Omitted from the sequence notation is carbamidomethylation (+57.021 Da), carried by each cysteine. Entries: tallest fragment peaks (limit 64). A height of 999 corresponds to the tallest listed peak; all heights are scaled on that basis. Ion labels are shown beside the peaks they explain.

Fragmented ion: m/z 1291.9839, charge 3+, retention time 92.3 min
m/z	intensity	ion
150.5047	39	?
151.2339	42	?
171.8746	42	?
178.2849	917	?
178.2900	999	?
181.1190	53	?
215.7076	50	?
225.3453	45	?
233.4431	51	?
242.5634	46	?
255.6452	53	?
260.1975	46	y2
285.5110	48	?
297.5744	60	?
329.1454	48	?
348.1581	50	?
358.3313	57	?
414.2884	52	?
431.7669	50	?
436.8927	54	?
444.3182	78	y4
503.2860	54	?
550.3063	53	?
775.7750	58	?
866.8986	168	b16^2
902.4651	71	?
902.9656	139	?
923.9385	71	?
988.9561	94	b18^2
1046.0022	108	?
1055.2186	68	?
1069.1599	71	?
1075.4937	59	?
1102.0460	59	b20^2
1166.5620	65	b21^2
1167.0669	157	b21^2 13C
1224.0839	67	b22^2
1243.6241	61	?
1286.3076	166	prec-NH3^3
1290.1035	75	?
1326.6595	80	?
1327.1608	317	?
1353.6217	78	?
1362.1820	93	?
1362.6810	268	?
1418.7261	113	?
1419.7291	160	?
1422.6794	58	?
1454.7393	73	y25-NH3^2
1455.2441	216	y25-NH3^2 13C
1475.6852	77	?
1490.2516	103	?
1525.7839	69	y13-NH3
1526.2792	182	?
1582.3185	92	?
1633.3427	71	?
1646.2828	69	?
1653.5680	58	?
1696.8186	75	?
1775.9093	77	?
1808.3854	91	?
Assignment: AGETFGEEKEAIFEGHIMLLEDEELEQEIIALIK (confidence 60%)
Measured neutral mass: 3872.930 Da

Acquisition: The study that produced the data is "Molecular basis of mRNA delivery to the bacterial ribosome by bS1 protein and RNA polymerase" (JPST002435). In terms of species, the sample is from Escherichia coli. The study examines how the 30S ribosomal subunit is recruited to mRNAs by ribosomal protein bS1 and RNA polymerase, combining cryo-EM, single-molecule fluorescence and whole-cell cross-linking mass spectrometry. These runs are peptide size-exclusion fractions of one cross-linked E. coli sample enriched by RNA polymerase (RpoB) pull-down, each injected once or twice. The sample: fraction: peptide SEC fraction 5. The peptides come from proteins digested with trypsin. Setup: Orbitrap Fusion Lumos, HCD.